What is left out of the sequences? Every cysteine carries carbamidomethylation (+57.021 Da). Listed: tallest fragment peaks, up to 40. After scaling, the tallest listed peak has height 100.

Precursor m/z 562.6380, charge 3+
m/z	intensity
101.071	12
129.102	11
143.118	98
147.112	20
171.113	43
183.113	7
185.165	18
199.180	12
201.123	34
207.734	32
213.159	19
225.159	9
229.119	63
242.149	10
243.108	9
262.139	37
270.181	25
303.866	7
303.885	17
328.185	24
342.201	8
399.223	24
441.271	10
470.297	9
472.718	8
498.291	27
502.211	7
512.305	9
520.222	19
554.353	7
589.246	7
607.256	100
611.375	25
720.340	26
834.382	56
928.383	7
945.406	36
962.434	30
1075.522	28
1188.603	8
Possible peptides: {"GLVEVIIQNLSEEDK": "firm"}
Modifications: none; Molecular formula: C73H124N18O27; Calculated mass: 1684.8883 Da; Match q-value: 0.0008; From protein: Myomesin-3 (MYOM3, Q5VTT5); Position in protein: 1061-1075
Fragment annotation: y1 = 147.112; y2 = 262.139; y4 = 520.222; y5 = 607.256; y6 = 720.340; y7 = 834.382; y8 = 962.434; y9 = 1075.522; y10 = 1188.603; b2 = 171.113; b3 = 270.181; b4 = 399.223; b5 = 498.291; b6 = 611.375; y1-H2O = 129.102; y4-H2O = 502.211; y5-H2O = 589.246; y8-NH3 = 945.406; y8-H2O++ = 472.718; a2 = 143.118; a5 = 470.297; int LS-H2O = 183.113; int LV-CO = 185.165; int LS = 201.123; int LV = 213.159; int VE = 229.119; int IQ = 242.149; int QN = 243.108; int VEV = 328.185; int LVE = 342.201; int LVEV = 441.271; immonium Q = 101.071

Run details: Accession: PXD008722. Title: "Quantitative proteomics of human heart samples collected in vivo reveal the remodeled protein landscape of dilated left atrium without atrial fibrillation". The sample originates from Homo sapiens. Conditions of this sample: material: right atrium biopsy; clinical group: mitral valve regurgitation; fraction: 1. Proteins were cut into peptides with trypsin. Spectra were recorded on Q Exactive using HCD fragmentation.